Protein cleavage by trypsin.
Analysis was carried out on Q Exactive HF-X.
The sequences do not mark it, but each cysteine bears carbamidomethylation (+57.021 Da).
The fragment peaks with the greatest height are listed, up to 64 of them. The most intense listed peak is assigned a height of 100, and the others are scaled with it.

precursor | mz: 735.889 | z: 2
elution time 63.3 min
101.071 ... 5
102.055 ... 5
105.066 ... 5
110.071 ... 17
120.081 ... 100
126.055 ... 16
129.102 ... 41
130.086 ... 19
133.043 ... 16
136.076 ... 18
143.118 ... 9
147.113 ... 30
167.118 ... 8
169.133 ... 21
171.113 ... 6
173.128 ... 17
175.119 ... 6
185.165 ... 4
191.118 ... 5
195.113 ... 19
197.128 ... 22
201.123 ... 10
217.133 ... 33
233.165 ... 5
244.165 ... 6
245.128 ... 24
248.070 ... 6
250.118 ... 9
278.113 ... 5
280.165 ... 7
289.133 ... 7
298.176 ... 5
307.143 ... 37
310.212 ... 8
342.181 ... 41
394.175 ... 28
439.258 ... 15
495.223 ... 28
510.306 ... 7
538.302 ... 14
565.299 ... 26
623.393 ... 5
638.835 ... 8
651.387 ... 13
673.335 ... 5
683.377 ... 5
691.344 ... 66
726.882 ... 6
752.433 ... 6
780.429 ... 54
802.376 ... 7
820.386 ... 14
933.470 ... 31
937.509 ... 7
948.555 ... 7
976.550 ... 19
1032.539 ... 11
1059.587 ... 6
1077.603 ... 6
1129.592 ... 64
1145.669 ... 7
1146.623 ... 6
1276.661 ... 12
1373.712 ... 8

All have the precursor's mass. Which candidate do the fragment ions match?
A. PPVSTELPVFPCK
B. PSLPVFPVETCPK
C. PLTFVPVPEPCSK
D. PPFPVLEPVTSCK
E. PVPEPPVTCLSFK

(D)
Matched b and y ions per candidate: 6 for A, 4 for B, 4 for C, 20 for D and 3 for E.

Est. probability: 0.99
Marked peaks:
102.06  imm E
120.08  imm F
129.10  y1-H2O
130.09  y1-NH3
133.04  imm C(cam)
147.11  y1
167.12  a2
169.13  internal PV-CO
173.13  internal VT-CO
195.11  b2
197.13  internal PV
201.12  internal VT
217.13  internal PF-CO
245.13  internal PF
248.07  internal SC
280.17  internal PVT-H2O
289.13  y2-H2O
298.18  internal PVT
307.14  y2
310.21  internal PVL
342.18  b3
394.18  y3
439.26  internal PVLE
495.22  y4
510.31  a5
538.30  b5
565.30  y10^2
623.39  a6
638.84  y11^2
651.39  b6
673.34  y6-H2O
683.38  internal PFPVLE
691.34  y6
726.88  precursor-H2O^2
752.43  a7
780.43  b7
802.38  y7-H2O
820.39  y7
933.47  y8
948.56  a9
976.55  b9
1032.54  y9
1059.59  b10-H2O
1077.60  b10
1129.59  y10
1146.62  b11-H2O
1276.66  y11
1373.71  y12